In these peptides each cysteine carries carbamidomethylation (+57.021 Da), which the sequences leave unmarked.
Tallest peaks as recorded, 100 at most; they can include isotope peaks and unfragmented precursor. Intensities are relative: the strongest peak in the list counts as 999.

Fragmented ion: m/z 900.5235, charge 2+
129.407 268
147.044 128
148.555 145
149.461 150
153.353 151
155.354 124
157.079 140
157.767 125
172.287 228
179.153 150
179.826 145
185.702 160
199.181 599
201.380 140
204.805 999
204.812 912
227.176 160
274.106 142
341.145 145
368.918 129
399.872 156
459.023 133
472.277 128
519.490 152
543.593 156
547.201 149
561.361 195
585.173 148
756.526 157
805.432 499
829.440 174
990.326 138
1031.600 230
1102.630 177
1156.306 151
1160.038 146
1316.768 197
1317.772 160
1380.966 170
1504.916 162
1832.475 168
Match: LLQETLALIEDLSTLK 0.90
Modifications: none
Formula: C81H142N18O27
Theoretical neutral mass: 1799.0292 Da
Matched intensity: 25%
Bonds covered: 6 of 15
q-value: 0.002
Stretches of unproven order: Q3-E4, T5-L6, E10-D11, L12-K16
Peaks accounted for: [(199.18, "a(2)"), (805.43, "y(7)"), (1031.60, "y(9)"), (1316.77, "y(12)"), (561.36, "y(5)"), (1102.63, "y(10)"), (227.18, "b(2)"), (1317.77, "y(12) iso1")]

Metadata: Protease used: trypsin. Analysis was carried out on Q Exactive.